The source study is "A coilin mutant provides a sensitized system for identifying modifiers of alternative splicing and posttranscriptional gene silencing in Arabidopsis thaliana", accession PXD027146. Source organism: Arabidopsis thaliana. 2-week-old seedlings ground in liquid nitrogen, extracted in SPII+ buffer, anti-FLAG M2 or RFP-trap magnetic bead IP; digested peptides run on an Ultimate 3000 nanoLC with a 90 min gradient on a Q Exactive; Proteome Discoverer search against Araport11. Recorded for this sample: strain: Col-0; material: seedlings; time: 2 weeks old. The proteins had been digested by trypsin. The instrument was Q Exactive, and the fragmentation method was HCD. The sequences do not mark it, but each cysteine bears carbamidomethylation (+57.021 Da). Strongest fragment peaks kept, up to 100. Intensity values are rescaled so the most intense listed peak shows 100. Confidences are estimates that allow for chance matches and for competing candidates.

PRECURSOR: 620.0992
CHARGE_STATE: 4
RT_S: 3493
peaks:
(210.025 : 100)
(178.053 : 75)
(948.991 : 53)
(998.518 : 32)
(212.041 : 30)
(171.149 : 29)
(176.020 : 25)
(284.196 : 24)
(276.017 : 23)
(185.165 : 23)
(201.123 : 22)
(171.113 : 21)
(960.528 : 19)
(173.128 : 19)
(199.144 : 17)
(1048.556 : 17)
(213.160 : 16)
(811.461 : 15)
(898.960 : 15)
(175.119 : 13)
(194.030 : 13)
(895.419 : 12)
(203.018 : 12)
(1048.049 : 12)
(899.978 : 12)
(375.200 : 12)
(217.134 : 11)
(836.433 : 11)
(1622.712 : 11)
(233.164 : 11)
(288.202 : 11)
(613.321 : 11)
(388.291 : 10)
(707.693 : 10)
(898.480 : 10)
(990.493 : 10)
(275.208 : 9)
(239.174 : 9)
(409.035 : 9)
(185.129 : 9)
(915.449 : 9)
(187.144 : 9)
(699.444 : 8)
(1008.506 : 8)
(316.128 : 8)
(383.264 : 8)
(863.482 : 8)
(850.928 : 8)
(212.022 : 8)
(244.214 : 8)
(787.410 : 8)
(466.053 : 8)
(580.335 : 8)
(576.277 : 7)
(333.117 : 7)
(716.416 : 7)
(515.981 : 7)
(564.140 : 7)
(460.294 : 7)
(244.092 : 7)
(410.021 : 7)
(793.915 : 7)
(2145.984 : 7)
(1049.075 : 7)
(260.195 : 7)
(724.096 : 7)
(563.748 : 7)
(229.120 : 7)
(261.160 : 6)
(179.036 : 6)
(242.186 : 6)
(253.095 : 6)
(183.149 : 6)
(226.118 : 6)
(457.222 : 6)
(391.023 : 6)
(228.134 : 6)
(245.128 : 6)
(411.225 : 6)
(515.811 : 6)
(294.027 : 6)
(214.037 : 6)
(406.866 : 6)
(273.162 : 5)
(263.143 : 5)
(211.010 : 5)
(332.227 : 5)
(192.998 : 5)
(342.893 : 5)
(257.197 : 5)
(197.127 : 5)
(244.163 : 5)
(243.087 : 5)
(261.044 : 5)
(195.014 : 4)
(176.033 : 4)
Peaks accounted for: 948.991 y17++; 998.518 y18++; 284.196 b3; 171.113 b2; 1048.556 y19++ isotope; 1048.049 y19++; 388.291 y3; 275.208 y2; 383.264 b4; 257.197 y2-H2O
Top hit: VALVVVTGDRGLCGGFNNFIIKK
ID confidence: 90%
PTMs: only the fixed ones
Elemental formula: C112H185N31O30S
Precursor mass error: +2.1 ppm
Bonds covered: 7 of 22
Measured neutral mass: 2476.368 Da